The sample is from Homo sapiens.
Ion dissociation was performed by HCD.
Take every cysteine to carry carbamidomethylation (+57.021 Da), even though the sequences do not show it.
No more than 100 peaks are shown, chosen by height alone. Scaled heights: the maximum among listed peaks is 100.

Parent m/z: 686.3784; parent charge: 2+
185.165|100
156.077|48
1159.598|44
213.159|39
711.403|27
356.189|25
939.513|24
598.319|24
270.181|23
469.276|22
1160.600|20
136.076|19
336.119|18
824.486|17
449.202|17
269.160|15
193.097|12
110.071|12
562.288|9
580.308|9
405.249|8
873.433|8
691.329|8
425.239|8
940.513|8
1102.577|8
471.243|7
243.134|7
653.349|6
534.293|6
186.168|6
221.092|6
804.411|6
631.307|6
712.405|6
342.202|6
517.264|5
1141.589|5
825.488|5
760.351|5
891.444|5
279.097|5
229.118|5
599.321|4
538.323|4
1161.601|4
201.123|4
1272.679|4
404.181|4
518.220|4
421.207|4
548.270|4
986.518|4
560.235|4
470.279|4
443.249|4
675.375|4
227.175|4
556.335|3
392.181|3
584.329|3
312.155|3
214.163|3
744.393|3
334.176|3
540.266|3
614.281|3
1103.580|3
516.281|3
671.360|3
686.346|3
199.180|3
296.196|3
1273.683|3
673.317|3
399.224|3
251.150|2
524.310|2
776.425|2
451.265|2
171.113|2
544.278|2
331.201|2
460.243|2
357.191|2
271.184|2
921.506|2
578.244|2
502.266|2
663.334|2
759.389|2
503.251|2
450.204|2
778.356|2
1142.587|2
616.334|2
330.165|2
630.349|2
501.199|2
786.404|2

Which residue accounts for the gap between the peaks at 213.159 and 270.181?
The match is glycine (G): gap 57.022, residue mass 57.021.

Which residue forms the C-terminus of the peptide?
H = histidine.

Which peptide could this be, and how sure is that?
VLGYDLLELSLH
Est. probability: 0.99

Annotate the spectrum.
185.165,a2
156.077,y1
1159.598,y10
213.159,b2
711.403,y6
356.189,y3
939.513,y8
598.319,y5
270.181,b3
469.276,y4
1160.600,y10 isotope
136.076,imm(Y)
336.119,int GYD
824.486,y7
449.202,int LGYD
269.160,y2
193.097,int GY-28
110.071,imm(H)
580.308,y10^2
940.513,y8 isotope
1102.577,y9
471.243,int DLLE
243.134,int LE
186.168,a2 isotope
221.092,int GY
712.405,y6 isotope
342.202,int DLL
1141.589,y10-18
825.488,y7 isotope
279.097,int YD
229.118,int DL
599.321,y5 isotope
1161.601,y10 2nd isotope
201.123,int LS
1272.679,y11
548.270,b5
470.279,y4 isotope
443.249,int LELS
227.175,int LL
392.181,int YDL
312.155,int ELS-18
214.163,b2 isotope
334.176,int LGY
1103.580,y9 isotope
199.180,int LL-28
1273.683,y11 isotope
251.150,y2-18
451.265,y4-18
171.113,int LG
357.191,y3 isotope
271.184,b3 isotope
921.506,y8-18
450.204,int LGYD isotope
1142.587,y10-18 isotope
330.165,int ELS

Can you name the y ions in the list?
y1, y2, y3, y4, y5, y6, y7, y8, y9, y10 and y11.